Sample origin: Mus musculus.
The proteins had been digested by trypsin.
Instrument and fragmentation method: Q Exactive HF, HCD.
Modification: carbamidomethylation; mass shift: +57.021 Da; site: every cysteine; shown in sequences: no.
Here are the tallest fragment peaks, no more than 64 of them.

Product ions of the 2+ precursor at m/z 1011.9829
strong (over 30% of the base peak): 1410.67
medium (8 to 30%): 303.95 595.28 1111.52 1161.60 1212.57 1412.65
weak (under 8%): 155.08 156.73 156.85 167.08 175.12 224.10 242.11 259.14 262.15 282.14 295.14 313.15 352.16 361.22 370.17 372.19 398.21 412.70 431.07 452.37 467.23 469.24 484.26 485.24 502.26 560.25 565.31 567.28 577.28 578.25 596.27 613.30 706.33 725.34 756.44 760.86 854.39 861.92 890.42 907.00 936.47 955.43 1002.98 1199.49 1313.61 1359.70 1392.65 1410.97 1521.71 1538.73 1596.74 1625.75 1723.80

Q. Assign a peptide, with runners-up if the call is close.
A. SGVGPSQPTTVGTECGFVSR [high, 99%]

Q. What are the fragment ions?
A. 175.12: y1+; 262.15: y2+; 361.22: y3+; 565.31: y5+; 725.34: y6+; 854.39: y7+; 955.43: y8+; 1111.52: y10+; 1212.57: y11+; 1313.61: y12+; 1410.67: y13+; 1538.73: y14+; 1625.75: y15+; 861.92: y16++; 890.42: y17++; 398.21: b5+; 485.24: b6+; 613.30: b7+; 1392.65: y13-H2O+; 1521.71: y14-NH3+; 760.86: y14-H2O++; 467.23: b6-H2O+; 595.28: b7-H2O+; 596.27: b7-NH3+; 1002.98: parent-H2O++; 155.08: internal GP; 224.10: internal GPS-H2O; 242.11: internal GPS; 295.14: internal PSQ-H2O; 313.15: internal PSQ; 370.17: internal GPSQ

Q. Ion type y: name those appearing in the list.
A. y1, y2, y3, y5, y6, y7, y8, y10, y11, y12, y13, y14, y15, y16 and y17.

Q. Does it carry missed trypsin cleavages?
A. The peptide contains none.